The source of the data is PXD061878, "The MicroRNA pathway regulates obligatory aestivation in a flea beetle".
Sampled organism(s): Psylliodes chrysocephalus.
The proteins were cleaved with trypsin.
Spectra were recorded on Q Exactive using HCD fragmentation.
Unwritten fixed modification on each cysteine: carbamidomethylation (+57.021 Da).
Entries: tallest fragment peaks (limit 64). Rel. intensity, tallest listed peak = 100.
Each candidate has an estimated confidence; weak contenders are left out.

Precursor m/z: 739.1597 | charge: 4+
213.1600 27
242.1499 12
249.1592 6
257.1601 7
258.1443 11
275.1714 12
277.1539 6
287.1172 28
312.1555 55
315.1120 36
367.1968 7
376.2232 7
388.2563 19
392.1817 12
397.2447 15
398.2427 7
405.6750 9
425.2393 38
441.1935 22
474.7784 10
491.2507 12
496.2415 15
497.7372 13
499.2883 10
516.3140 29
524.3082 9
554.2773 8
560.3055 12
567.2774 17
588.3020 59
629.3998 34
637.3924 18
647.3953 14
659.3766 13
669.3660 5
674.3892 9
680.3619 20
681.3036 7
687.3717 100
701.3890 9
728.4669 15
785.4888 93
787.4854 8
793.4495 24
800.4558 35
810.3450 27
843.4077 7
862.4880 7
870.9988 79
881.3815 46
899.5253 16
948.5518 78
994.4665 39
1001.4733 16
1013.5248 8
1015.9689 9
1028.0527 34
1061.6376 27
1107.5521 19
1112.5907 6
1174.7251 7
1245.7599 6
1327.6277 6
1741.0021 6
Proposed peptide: IVPVDIYVPGCPPTAEALLYGVLQLQK (99%)
Chemical formula: C138H221N31O38S | Monoisotopic mass: 2952.6035 Da | Error: +2.1 ppm | Intensity explained: 71% | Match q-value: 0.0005 | From protein: Probable NADH dehydrogenase [ubiquinone] iron-sulfur protein 7, mitochondrial (PSYICH_LOCUS9331, A0A9P0CU49) | Organism: Psylliodes chrysocephalus | Observed mass: 2952.610 Da | Order not fixed by the main ion series: I1-V2, P3-D5, P9-C11, P12-E16, Q26-K27
Peak assignments: 275.17: y2 | 388.26: y3 | 516.31: y4 | 629.40: y5 | 728.47: y6 | 785.49: y7 | 948.55: y8 | 474.78: y8++ | 1061.64: y9 | 1174.73: y10 | 1245.76: y11 | 1741.00: y16 | 871.00: y16++ | 1028.05: y19++ | 213.16: b2 | 524.31: b5 | 637.39: b6 | 800.46: b7 | 899.53: b8 | 257.16: y2-H2O | 258.14: y2-NH3 | 499.29: y4-NH3 | 862.49: y16-NH3++ | 242.15: int LQ | 249.16: int IY-CO | 277.15: int IY | 312.16: int PVD | 315.11: int PGC | 367.20: int PPTA | 376.22: int IYV | 392.18: int DIY | 398.24: int GVLQ | 425.24: int PVDI | 491.25: int VDIY | 496.24: int PPTAE | 567.28: int PPTAEA | 588.30: int PVDIY | 687.37: int PVDIYV